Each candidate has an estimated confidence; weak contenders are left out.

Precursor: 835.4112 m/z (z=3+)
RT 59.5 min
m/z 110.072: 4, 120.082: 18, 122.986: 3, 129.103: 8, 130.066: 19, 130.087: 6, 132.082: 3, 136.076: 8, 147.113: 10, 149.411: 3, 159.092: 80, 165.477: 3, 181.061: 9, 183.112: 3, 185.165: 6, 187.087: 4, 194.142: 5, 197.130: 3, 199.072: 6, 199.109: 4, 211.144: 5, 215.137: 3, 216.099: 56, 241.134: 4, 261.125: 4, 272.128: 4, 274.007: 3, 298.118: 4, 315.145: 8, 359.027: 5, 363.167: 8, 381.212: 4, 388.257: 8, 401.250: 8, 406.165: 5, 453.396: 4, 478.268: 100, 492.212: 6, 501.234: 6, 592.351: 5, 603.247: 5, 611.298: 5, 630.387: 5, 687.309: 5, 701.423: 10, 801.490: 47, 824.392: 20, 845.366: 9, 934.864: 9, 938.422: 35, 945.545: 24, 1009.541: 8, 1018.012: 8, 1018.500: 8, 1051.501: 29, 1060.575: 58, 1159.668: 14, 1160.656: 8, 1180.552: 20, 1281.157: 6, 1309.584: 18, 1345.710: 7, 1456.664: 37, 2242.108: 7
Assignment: SDLNQEGTWQWVDGSPLLPSFK, highly likely
Precursor error: +3.9 ppm
Explained intensity: 46%
Bond coverage: 8 of 21
Species: Homo sapiens
Precursor neutral mass: 2503.212 Da
Order not fixed by the main ion series: S1-T8, W9-Q10, W11-V12, G14-S15, P16-L18, S20-F21
Fragment ions:
m/z 110.072: 4 ?, 120.082: 18 imm F, 122.986: 3 ?, 129.103: 8 y1-H2O, 130.066: 19 ?, 130.087: 6 y1-NH3, 132.082: 3 ?, 136.076: 8 ?, 147.113: 10 y1, 149.411: 3 ?, 159.092: 80 imm W, 165.477: 3 ?, 181.061: 9 ?, 183.112: 3 ?, 185.165: 6 ?, 187.087: 4 ?, 194.142: 5 ?, 197.130: 3 ?, 199.072: 6 ?, 199.109: 4 ?, 211.144: 5 int PL, 215.137: 3 ?, 216.099: 56 ?, 241.134: 4 ?, 261.125: 4 ?, 272.128: 4 ?, 274.007: 3 ?, 298.118: 4 ?, 315.145: 8 int WQ, 359.027: 5 ?, 363.167: 8 ?, 381.212: 4 y3, 388.257: 8 ?, 401.250: 8 y7^2, 406.165: 5 ?, 453.396: 4 ?, 478.268: 100 y4, 492.212: 6 ?, 501.234: 6 ?, 592.351: 5 ?, 603.247: 5 ?, 611.298: 5 ?, 630.387: 5 ?, 687.309: 5 ?, 701.423: 10 ?, 801.490: 47 y7, 824.392: 20 ?, 845.366: 9 b8, 934.864: 9 ?, 938.422: 35 ?, 945.545: 24 y9, 1009.541: 8 ?, 1018.012: 8 ?, 1018.500: 8 ?, 1051.501: 29 ?, 1060.575: 58 y10, 1159.668: 14 ?, 1160.656: 8 ?, 1180.552: 20 ?, 1281.157: 6 ?, 1309.584: 18 ?, 1345.710: 7 y12, 1456.664: 37 ?, 2242.108: 7 ?

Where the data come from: The sample was taken from Homo sapiens. Note that fragmentation was by HCD.